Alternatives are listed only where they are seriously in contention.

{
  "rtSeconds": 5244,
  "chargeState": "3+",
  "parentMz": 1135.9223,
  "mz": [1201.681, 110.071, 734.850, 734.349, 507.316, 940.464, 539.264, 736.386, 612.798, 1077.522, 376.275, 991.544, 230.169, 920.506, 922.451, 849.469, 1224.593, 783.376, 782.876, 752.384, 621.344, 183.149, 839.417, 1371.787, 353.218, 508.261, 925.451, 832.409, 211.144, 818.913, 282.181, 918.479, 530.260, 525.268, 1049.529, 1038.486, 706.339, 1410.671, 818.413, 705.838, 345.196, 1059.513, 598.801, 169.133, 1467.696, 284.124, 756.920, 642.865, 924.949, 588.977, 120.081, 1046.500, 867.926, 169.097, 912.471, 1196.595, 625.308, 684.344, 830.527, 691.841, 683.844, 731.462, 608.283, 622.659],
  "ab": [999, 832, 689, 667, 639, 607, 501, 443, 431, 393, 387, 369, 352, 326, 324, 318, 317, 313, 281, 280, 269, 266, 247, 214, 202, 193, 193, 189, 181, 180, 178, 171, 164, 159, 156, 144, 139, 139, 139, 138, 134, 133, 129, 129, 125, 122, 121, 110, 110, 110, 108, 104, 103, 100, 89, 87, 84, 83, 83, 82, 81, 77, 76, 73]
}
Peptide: (tmt)-DYLMSTHFWGPVANWGLPIAAINDMK(tmt), probability 99%
Modifications: a TMT 6/10/11-plex tag on the N-terminus and a TMT 6/10/11-plex tag on K26
Formula: C153[13C]8H239N35[15N]2O40S2
Calculated mass: 3404.7456 Da
Share of listed intensity explained: 86%
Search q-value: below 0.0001
Source protein: Mitochondrial pyruvate carrier 1 (Mpc1, P63030)
Protein positions: 20-45
Residues the ladder does not order: P18-I19, N23-D24
Fragment assignments:
| m/z | ion |
|---|---|
| 376.275 | y1 |
| 507.316 | y2 |
| 736.386 | y4 |
| 849.469 | y5 |
| 920.506 | y6 |
| 991.544 | y7 |
| 1201.681 | y9 |
| 1371.787 | y11 |
| 345.196 | b1 |
| 508.261 | b2 |
| 621.344 | b3 |
| 752.384 | b4 |
| 839.417 | b5 |
| 940.464 | b6 |
| 1077.522 | b7 |
| 539.264 | b7 2+ |
| 1224.593 | b8 |
| 612.798 | b8 2+ |
| 1410.671 | b9 |
| 705.838 | b9 2+ |
| 1467.696 | b10 |
| 734.349 | b10 2+ |
| 782.876 | b11 2+ |
| 832.409 | b12 2+ |
| 867.926 | b13 2+ |
| 924.949 | b14 2+ |
| 1046.500 | b16 2+ |
| 922.451 | b6-H2O |
| 1059.513 | b7-H2O |
| 530.260 | b7-H2O 2+ |
| 912.471 | a6 |
| 1049.529 | a7 |
| 1196.595 | a8 |
| 183.149 | internal LP-CO |
| 211.144 | internal LP |
| 282.181 | internal PIA |
| 353.218 | internal PIAA |
| 625.308 | internal PVANWG |
| 110.071 | immonium H |
| 120.081 | immonium F |
| 230.169 | intact tag |
| 706.339 | b9 2+ 13C |
| 734.850 | b10 2+ 13C |
| 783.376 | b11 2+ 13C |
| 925.451 | b14 2+ 13C |

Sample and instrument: The origin of the sample is Mus musculus. Sample conditions: strain: C57BL/6N; sex: male and female mixed in TMT set. Proteins were cut into peptides with trypsin. Instrument and fragmentation method: Orbitrap Exploris 240, HCD.